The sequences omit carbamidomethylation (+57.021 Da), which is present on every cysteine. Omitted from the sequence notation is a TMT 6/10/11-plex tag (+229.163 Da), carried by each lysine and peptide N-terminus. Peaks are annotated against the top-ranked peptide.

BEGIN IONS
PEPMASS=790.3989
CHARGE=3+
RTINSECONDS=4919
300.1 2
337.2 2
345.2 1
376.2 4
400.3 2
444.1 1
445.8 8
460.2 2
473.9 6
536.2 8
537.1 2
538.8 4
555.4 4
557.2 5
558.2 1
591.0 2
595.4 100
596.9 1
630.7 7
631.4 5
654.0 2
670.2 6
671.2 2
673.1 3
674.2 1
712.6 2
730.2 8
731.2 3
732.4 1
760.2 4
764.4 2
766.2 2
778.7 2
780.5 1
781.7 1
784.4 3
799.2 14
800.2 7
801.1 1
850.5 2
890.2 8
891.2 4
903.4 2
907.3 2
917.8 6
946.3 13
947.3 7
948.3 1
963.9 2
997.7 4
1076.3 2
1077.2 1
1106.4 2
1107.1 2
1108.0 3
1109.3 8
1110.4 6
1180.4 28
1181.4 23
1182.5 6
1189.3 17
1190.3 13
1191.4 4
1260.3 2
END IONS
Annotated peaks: 376.2 [y1 +K]; 536.2 [y2 +C]; 673.1 [y3 +H]; 337.2 [y3²⁺]; 730.2 [y4 +G]; 890.2 [y5 +C]; 445.8 [y5²⁺]; 538.8 [y6²⁺ +W]; 1189.3 [y7 +P[Oxidation]]; 595.4 [y7²⁺]; 630.7 [y8²⁺ +A]; 557.2 [b3 +DVL]; 670.2 [b4 +I]; 799.2 [b5 +E]; 946.3 [b6 +F]; 1109.3 [b7 +Y]; 555.4 [b7²⁺]; 1180.4 [b8 +A]; 784.4 [precursor-H2O³⁺]; 537.1 [y2 13C]; 558.2 [b3 13C]; 671.2 [b4 13C]; 674.2 [y3 13C]; 800.2 [b5 13C]; 891.2 [y5 13C]; 947.3 [b6 13C]; 1110.4 [b7 13C]; 1181.4 [b8 13C]; 1190.3 [y7 13C]
Matches:
1. DVLIEFYAP[Oxidation]WCGHCK	0.75
2. DVLIEFYAPW[Oxidation]CGHCK	0.15

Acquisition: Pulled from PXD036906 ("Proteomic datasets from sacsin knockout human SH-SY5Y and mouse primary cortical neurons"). Organism: Mus musculus. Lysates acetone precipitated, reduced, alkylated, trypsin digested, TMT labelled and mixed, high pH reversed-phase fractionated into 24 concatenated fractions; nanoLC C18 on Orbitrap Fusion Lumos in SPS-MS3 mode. The digestion used trypsin. Ion dissociation was performed by CID. MS2 resolution: low (0.5 m/z tolerance).